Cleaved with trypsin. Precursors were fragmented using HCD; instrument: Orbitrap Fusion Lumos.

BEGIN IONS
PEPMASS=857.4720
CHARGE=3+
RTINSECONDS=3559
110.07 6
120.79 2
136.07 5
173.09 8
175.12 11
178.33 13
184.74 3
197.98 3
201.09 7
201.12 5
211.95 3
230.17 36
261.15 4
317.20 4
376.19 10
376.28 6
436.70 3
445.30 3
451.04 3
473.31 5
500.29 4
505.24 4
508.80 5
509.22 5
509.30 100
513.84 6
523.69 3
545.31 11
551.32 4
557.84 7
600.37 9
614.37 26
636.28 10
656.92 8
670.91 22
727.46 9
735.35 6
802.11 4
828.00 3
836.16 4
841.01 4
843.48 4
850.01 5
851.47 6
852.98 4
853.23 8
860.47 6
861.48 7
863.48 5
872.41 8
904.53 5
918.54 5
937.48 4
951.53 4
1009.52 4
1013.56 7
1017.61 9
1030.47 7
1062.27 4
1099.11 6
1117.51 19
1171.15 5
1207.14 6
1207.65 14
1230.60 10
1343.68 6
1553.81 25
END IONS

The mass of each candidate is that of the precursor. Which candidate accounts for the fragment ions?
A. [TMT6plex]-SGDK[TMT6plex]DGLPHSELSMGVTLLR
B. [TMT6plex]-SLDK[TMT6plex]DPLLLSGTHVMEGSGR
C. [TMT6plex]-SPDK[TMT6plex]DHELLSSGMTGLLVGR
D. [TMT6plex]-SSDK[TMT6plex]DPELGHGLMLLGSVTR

B ([TMT6plex]-SLDK[TMT6plex]DPLLLSGTHVMEGSGR). How many b and y ions match? 3 for A, 23 for B, 2 for C and 2 for D.

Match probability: 99%
Peak identities: y1 = 175.12; y4 = 376.19; y5 = 505.24; y6 = 636.28; y7 = 735.35; y8 = 872.41; y8++ = 436.70; y10 = 1030.47; y11 = 1117.51; y12 = 1230.60; y13 = 1343.68; y15 = 1553.81; y17++ = 1013.56; b1 = 317.20; b3 = 545.31; b5 = 1017.61; b5++ = 509.30; b6++ = 557.84; b7++ = 614.37; b8++ = 670.91; b9++ = 727.46; b12++ = 850.01; b13++ = 918.54; b12-H2O++ = 841.01; parent-H2O+++ = 851.47; internal LS = 201.12; H immonium = 110.07; tag ion = 230.17